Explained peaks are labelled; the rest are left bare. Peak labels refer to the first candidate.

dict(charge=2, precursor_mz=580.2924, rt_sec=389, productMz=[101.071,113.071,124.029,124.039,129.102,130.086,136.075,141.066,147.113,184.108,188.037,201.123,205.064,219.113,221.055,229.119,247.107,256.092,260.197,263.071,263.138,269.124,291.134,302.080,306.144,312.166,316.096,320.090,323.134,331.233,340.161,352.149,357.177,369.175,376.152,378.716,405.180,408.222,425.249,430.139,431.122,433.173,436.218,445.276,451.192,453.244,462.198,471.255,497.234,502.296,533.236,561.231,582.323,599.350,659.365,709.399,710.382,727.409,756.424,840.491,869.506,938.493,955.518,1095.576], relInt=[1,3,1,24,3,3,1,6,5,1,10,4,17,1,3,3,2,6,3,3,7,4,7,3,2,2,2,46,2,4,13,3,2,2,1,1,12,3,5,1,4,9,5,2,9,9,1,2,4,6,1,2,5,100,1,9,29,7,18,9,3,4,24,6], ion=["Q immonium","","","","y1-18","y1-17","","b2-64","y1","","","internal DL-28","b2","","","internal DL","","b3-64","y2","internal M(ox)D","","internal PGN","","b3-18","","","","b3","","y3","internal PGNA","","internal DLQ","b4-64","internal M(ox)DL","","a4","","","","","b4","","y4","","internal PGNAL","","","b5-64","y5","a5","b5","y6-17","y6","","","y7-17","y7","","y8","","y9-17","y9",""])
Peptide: GM(ox)DLQPGNALK - 99%
PTMs: oxidation on M2; Monoisotopic mass: 1158.5703 Da; Intensity explained: 71%; Neutral mass: 1158.570 Da; Order not shown by the fragments: G1-M2

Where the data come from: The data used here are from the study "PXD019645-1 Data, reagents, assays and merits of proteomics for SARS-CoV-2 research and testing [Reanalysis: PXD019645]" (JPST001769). Protease used: trypsin. The measurements were made on Orbitrap Fusion Lumos.